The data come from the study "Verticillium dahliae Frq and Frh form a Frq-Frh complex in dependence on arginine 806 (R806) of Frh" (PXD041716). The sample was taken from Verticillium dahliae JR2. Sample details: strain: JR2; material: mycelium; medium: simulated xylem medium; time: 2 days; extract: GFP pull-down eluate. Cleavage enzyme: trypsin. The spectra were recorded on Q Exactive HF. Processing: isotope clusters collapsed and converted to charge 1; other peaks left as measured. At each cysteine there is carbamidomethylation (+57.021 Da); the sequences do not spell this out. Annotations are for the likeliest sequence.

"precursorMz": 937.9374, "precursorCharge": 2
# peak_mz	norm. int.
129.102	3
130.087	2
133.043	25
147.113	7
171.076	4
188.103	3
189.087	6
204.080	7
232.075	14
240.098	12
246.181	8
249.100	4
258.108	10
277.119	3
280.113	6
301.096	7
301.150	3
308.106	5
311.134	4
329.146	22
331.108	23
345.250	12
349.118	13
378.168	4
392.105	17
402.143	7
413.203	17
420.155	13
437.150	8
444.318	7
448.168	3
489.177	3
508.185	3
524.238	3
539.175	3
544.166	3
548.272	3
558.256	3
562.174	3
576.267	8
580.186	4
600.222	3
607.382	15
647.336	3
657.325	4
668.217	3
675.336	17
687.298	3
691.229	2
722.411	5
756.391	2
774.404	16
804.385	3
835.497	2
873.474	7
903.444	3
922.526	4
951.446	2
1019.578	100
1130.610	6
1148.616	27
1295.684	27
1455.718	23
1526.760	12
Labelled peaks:
  147.113 y1
  246.181 y2
  345.250 y3
  444.318 y4
  607.382 y5
  722.411 y6
  835.497 y7
  922.526 y8
  1019.578 y9
  1148.616 y10
  1295.684 y11
  1455.718 y12
  1526.760 y13
  189.087 b2
  349.118 b3
  420.155 b4
  580.186 b5
  129.102 y1-H2O
  130.087 y1-NH3
  1130.610 y10-H2O
  171.076 b2-H2O
  331.108 b3-H2O
  402.143 b4-H2O
  562.174 b5-H2O
  204.080 internal-CA-CO
  232.075 internal-CA
  277.119 internal-FE
  280.113 internal-CF-CO
  308.106 internal-CF
  378.168 internal-DYV
  392.105 internal-CAC
  413.203 internal-PSLD
  437.150 internal-CFE
  508.185 internal-ACFE
  539.175 internal-CACF
  576.267 internal-PSLDY
  675.336 internal-PSLDYV
  133.043 imm C(cam)
Leading candidate: STCACFEPSLDYVVVK
Match confidence: almost certain
Not ruled out: none
Modifications: only the fixed ones | Calculated mass: 1873.8590 Da | Share of listed intensity explained: 77% | Bonds covered: 14 of 15 | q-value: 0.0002 | Measured neutral mass: 1873.860 Da | Residues the ladder does not order: S1-T2